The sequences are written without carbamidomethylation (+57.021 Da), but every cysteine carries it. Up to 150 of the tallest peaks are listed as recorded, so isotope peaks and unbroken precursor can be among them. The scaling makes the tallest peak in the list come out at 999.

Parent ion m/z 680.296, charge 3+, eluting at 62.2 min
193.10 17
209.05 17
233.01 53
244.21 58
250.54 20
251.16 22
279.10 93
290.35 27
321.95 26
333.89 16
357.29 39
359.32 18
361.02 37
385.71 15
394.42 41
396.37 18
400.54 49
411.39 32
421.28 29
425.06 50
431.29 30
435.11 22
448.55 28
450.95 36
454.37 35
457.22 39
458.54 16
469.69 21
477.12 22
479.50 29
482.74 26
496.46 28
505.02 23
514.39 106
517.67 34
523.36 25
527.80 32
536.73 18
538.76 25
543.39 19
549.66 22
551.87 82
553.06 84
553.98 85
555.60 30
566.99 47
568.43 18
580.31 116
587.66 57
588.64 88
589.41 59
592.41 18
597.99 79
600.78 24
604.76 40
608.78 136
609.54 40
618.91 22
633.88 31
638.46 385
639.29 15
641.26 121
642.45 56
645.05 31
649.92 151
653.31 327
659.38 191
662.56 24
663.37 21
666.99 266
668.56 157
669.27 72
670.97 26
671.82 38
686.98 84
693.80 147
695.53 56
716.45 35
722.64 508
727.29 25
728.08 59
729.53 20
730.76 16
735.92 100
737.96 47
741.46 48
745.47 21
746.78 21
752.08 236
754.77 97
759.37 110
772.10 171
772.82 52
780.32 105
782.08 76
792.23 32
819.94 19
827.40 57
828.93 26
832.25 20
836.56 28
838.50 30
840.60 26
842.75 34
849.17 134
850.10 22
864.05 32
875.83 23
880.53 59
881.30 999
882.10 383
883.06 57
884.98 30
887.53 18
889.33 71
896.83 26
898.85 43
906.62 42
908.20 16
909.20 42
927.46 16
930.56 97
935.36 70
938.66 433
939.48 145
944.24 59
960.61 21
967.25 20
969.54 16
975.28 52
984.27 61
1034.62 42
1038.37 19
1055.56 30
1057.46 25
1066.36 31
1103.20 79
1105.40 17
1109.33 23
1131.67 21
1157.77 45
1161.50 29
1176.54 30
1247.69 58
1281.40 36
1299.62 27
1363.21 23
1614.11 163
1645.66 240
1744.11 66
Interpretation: YDDEM(+15.99)ANEADEVFHLPK, good, 90%
Molecular formula: C88H127N21O33S; Monoisotopic mass: 2037.8626 Da; Bond coverage: 7 of 16; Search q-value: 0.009; Protein: Venom allergen 5 (NPIL_305621, A0A8X6NAS7); Residues: 342-358; Observed mass: 2037.866 Da; Order taken from the database: E4-A6, N7-E8, A9-H14, P16-K17
Fragment matches:
m/z 881.30: y15++
m/z 722.64: y6-H2O
m/z 938.66: y16++
m/z 1645.66: y14
m/z 649.92: y11++
m/z 641.26: y5 or b11-H2O++
m/z 279.10: b2
m/z 984.27: b8
m/z 244.21: y2
m/z 357.29: y3
m/z 251.16: a2

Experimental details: Taxon: Nephila pilipes. Conditions of this sample: material: dragline silk. Enzyme used for proteolysis: trypsin. Note that the instrument was LTQ Orbitrap. Fragment m/z values are accurate only to about 0.5.